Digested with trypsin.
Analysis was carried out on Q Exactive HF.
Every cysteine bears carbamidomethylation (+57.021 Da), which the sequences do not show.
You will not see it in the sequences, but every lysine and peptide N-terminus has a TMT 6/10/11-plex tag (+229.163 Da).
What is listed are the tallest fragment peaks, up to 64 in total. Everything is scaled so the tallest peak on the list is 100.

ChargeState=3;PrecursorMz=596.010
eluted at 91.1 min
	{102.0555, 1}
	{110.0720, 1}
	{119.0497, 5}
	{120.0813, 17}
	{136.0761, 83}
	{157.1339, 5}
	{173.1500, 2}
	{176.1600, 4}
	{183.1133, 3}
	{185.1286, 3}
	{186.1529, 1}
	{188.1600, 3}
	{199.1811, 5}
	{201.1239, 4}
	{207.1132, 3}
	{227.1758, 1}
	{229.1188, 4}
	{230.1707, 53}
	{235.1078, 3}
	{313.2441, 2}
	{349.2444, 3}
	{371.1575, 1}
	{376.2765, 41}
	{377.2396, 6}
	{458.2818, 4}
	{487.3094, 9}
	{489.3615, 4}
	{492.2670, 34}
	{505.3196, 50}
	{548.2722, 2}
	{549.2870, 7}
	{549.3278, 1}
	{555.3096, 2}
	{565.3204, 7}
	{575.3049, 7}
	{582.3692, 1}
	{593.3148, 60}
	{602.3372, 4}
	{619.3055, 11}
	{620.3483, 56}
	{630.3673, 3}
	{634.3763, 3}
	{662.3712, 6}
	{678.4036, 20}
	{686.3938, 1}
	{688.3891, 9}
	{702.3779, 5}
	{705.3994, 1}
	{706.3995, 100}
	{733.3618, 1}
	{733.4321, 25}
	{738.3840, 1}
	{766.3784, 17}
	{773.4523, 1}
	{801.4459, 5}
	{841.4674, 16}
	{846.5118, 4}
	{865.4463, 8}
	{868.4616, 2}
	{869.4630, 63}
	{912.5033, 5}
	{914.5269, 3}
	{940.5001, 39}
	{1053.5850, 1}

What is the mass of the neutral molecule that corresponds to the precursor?
1785.008 Da, from (m/z − 1.00728) × 3.

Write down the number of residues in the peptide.
Its length is 11 residues.

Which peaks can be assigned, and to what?
b4 (706.3995) | imm(Y) (136.0761) | b5 (869.4630) | b3 (593.3148) | y3 (620.3483) | cleaved tag (230.1707) | y2 (505.3196) | y1 (376.2765) | b6 (940.5001) | b2 (492.2670) | y4 (733.4321) | a4 (678.4036) | imm(F) (120.0813) | a5 (841.4674) | b4-H2O (688.3891) | y2-H2O (487.3094) | b3-H2O (575.3049) | a3 (565.3204) | b1 (377.2396) | int IL-CO (199.1811) | int AI-CO (157.1339) | a6 (912.5033) | int LD (229.1188) | y3-H2O (602.3372) | int LD-CO (201.1239) | y5 (846.5118) | a1 (349.2444) | int YA-CO (207.1132) | int AI (185.1286) | int YA (235.1078) | imm(E) (102.0555) | int IL (227.1758) | b7 (1053.5850)

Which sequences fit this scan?
FDTLYAILDEK
Certainty: near certain

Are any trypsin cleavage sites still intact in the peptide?
No missed sites.

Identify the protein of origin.
E3 ubiquitin-protein ligase TRIM63 (Trim63, Q38HM4), residues 213 to 223.

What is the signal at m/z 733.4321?
Ion: y4. m/z: 733.4321. Corresponds to the last 4 residues (LDEK), charge 1+.

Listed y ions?
y1, y2, y3, y4 and y5.